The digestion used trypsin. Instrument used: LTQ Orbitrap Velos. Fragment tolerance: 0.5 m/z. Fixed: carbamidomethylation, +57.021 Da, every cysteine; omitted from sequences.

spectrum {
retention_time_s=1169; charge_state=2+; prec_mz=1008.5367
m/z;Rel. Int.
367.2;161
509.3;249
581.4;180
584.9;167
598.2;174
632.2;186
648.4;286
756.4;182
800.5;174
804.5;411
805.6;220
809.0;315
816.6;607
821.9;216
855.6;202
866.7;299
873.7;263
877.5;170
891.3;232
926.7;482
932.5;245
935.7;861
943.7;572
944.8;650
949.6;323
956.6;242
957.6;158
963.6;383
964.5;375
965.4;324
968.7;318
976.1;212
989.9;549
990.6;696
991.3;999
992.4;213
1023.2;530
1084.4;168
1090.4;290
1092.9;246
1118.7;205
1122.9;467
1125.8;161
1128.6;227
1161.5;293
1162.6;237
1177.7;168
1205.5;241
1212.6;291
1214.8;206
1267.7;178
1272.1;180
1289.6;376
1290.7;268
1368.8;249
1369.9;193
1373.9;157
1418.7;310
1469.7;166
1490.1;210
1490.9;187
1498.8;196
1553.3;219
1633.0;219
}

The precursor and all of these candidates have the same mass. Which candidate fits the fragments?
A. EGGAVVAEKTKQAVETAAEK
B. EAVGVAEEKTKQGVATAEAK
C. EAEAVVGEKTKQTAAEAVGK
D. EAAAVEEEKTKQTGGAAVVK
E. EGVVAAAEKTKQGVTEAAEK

Select E (EGVVAAAEKTKQGVTEAAEK). b and y ions that find a matching peak: 4 for A, 3 for B, 4 for C, 4 for D and 18 for E.

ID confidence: 0.99
Identified fragments: 367.2: b4-H2O; 509.3: b6-H2O; 581.4: y11 2+ or b7-NH3; 598.2: b7; 648.4: y6; 804.5: y8; 805.6: y8 M+1; 816.6: y16 2+; 855.6: b9; 932.5: y9; 935.7: b19 2+; 956.6: b10; 957.6: b10 M+1; 1084.4: b11; 1161.5: y11; 1162.6: y11 M+1; 1212.6: b12; 1289.6: y12; 1290.7: y12 M+1; 1368.8: b14; 1369.9: b14 M+1; 1418.7: y13; 1469.7: b15